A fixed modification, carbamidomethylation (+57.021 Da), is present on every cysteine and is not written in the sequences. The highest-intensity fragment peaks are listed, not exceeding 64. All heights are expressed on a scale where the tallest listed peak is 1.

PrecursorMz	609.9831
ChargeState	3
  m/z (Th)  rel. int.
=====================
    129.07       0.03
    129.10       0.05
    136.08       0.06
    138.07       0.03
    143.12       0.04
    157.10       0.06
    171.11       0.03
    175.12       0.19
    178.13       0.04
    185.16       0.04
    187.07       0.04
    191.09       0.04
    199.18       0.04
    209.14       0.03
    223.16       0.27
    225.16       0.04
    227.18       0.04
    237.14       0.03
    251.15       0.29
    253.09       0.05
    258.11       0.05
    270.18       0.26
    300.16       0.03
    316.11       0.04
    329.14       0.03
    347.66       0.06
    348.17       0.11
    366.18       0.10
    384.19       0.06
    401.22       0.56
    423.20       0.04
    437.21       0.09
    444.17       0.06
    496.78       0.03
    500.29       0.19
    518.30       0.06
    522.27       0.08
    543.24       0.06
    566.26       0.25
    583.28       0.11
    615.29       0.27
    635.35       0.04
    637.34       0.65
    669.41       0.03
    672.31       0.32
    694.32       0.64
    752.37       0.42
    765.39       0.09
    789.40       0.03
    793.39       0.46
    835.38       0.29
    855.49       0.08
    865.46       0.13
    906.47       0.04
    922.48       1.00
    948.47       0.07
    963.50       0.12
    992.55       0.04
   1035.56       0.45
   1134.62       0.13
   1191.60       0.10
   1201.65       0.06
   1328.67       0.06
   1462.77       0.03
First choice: HIAARGGLPM[+15.9949]SAM[+15.9949]QLSR - 60%
Measured neutral mass: 1826.927 Da
Peak annotations: b(2) at 251.15 | a(2) at 223.16 | y(1) at 175.12 | y(10) 2+ at 583.28 | b(9)-H2O at 855.49 | y(15) 2+ at 789.40

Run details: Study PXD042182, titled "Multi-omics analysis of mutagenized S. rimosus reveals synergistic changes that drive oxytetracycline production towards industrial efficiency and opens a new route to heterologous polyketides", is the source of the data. The sample was prepared from Streptomyces rimosus subsp. rimosus. The sample: material: cells. Proteolysis: trypsin. Instrument of acquisition: Q Exactive HF. Processing: isotope clusters collapsed and converted to charge 1; other peaks left as measured.